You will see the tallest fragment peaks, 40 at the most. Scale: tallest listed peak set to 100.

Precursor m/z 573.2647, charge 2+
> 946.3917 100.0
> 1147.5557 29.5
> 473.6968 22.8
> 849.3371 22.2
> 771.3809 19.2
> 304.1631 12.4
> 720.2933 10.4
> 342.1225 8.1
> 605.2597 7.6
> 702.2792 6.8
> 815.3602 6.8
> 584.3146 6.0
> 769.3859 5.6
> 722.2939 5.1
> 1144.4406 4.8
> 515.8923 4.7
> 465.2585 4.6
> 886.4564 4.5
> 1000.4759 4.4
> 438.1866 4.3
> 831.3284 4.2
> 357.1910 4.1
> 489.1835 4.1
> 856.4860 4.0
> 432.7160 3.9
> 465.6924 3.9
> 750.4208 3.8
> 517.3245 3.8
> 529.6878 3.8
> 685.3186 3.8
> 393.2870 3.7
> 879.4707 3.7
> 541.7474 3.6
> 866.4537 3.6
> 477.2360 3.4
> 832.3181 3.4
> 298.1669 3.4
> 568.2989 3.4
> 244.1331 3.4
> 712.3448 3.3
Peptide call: AKPEDWDER
Assignment confidence: 99%
Formula: C49H72N14O18
Monoisotopic mass: 1144.5149 Da
Bond coverage: 5 of 8
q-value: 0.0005
Taxon: Mus musculus
Assigned peaks:
  304.1631 y2
  605.2597 y4
  720.2933 y5
  849.3371 y6
  946.3917 y7
  473.6968 y7++
  702.2792 y5-H2O
  831.3284 y6-H2O
  832.3181 y6-NH3

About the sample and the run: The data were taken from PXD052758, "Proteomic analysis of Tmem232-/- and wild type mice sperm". Sample from Mus musculus. Proteolysis was carried out with trypsin. The experiment used timsTOF Pro as its mass spectrometer. Note that fragments of known charge are reported as if singly charged.